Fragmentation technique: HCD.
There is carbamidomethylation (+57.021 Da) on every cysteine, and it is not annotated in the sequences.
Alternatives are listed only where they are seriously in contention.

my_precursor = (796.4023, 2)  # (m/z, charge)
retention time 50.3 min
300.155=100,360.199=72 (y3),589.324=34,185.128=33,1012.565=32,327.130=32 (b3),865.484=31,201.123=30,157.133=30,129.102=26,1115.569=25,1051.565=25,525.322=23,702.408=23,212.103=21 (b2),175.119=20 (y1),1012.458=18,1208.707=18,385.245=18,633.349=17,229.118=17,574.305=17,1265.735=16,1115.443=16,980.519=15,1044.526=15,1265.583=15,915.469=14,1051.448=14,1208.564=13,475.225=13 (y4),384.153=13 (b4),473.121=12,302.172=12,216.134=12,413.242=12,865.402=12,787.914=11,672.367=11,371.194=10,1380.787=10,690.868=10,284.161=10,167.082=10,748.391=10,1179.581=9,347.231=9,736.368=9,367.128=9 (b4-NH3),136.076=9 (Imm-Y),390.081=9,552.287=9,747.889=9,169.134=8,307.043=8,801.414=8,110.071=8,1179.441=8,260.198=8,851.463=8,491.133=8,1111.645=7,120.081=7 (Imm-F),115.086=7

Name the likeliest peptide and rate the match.
PNDGPVFYKVDGQR - very likely, 90%